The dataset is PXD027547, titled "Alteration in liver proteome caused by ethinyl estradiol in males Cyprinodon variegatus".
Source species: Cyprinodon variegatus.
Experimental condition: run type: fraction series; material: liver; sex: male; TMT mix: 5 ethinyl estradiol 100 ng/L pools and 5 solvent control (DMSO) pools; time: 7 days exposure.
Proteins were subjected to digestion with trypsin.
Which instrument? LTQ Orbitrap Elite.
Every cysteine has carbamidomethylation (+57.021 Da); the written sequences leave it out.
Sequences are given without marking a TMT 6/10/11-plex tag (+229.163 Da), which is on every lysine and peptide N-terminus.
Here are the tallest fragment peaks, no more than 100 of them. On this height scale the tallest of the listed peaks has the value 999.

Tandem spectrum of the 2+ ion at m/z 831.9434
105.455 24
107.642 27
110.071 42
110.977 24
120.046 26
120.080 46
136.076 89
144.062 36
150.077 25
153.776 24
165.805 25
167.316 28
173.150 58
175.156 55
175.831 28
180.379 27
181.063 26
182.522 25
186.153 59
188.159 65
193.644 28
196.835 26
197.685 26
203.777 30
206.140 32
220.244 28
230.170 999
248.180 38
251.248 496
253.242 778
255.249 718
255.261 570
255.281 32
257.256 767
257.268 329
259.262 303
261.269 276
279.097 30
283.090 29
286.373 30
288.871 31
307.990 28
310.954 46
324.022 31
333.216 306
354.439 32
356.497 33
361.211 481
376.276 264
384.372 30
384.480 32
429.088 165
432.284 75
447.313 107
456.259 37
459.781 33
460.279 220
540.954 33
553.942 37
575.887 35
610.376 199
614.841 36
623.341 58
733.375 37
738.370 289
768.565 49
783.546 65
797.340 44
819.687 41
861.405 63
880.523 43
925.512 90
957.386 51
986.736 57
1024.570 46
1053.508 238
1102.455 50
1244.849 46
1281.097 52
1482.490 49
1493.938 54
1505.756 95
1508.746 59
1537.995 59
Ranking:
  MVYDSLDYAK: almost certain
Formula: C70[13C]8H121N13[15N]2O22S; Precursor mass error: -1.1 ppm; Share of listed intensity explained: 33%; Cleavages seen: 7 of 9; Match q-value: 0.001; Observed mass: 1661.872 Da; Termini: one end was not made by the enzyme
Fragment ions: Y immonium (136.076), cleaved tag (230.170), a1 (333.216), b1 (361.211), y1 (376.276), a2 (432.284), y2 (447.313), b2 (460.279), y3 (610.376), b3 (623.341), b4 (738.370), y6 (925.512), b7 (1053.508)